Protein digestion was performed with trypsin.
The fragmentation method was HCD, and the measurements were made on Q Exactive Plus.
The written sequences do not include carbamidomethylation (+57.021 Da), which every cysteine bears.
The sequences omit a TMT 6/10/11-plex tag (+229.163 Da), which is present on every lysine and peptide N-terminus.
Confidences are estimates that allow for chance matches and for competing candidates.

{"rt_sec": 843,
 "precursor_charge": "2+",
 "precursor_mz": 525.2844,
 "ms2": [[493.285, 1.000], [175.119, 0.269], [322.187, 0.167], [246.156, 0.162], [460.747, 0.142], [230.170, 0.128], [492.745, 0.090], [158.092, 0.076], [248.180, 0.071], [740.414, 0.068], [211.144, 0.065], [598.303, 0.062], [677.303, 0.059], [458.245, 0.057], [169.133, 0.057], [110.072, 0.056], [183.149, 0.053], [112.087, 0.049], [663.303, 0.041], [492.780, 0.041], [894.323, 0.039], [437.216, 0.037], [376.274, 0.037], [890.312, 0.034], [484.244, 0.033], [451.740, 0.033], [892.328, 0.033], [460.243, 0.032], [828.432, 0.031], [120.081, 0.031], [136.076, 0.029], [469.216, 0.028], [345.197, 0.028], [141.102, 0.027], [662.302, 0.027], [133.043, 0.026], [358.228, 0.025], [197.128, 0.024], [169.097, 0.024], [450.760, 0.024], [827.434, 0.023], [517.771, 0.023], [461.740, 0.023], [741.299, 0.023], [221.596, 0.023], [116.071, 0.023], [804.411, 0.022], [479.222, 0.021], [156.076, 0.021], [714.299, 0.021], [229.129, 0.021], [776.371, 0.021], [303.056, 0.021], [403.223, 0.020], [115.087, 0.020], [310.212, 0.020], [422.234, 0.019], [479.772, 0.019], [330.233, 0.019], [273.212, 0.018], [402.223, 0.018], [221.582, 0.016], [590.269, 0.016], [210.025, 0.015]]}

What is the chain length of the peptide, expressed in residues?
Residue count: 7.

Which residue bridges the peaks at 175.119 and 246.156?
Taking the difference yields 71.037, in agreement with alanine (A), residue mass 71.037.

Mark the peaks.
mz,ion
112.087,imm(R-NH3)
158.092,y1-NH3
175.119,y1
229.129,y2-NH3
230.170,tag ion
246.156,y2
330.233,a1
358.228,b1
493.285,parent-CH4SO 2+
740.414,b5-CH4SO
804.411,b5

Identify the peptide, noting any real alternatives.
QGM(+15.99)LEAR
Estimated confidence: 95%

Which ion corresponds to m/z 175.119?
Assignment for m/z 175.119: y1, i.e. the last residue (R), charge 1+.

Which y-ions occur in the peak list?
y1 and y2.

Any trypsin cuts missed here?
Zero.